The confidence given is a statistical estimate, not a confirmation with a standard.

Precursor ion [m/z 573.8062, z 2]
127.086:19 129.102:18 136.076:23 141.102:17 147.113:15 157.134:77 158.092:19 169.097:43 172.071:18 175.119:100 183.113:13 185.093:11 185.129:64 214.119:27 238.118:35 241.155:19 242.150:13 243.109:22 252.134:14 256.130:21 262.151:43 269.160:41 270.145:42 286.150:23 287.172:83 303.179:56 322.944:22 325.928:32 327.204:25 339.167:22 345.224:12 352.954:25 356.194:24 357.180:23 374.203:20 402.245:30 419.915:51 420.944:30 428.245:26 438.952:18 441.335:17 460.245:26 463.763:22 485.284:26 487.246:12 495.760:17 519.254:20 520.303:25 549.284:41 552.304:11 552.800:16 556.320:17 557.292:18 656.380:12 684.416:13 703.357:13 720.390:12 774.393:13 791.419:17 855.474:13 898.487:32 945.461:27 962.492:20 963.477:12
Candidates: {"LAGNAK[Carbamyl]M[Oxidation]VQR": "90%"}
Precursor mass error: +0.3 ppm; Explained intensity: 38%; Organism: Salpingoeca rosetta; Measured neutral mass: 1145.598 Da
Peak annotations:
127.086 19 ?
129.102 18 ?
136.076 23 ?
141.102 17 ?
147.113 15 ?
157.134 77 a_2
158.092 19 y_1-NH3
169.097 43 ?
172.071 18 ?
175.119 100 y_1
183.113 13 ?
185.093 11 ?
185.129 64 b_2
214.119 27 ?
238.118 35 ?
241.155 19 ?
242.150 13 b_3
243.109 22 int AGN
252.134 14 ?
256.130 21 ?
262.151 43 ?
269.160 41 ?
270.145 42 ?
286.150 23 y_2-NH3
287.172 83 ?
303.179 56 y_2
322.944 22 ?
325.928 32 ?
327.204 25 ?
339.167 22 b_4-NH3
345.224 12 ?
352.954 25 ?
356.194 24 b_4
357.180 23 ?
374.203 20 ?
402.245 30 y_3
419.915 51 ?
420.944 30 ?
428.245 26 ?
438.952 18 ?
441.335 17 ?
460.245 26 ?
463.763 22 ?
485.284 26 y_4-CH4SO
487.246 12 ?
495.760 17 ?
519.254 20 ?
520.303 25 ?
549.284 41 y_4
552.304 11 ?
552.800 16 ?
556.320 17 ?
557.292 18 ?
656.380 12 ?
684.416 13 ?
703.357 13 y_5-NH3
720.390 12 y_5
774.393 13 y_6-NH3
791.419 17 y_6
855.474 13 ?
898.487 32 y_8-CH4SO
945.461 27 y_8-NH3
962.492 20 y_8
963.477 12 ?

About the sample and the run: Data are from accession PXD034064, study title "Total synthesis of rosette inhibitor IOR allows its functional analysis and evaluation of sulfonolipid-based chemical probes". The digestion used trypsin.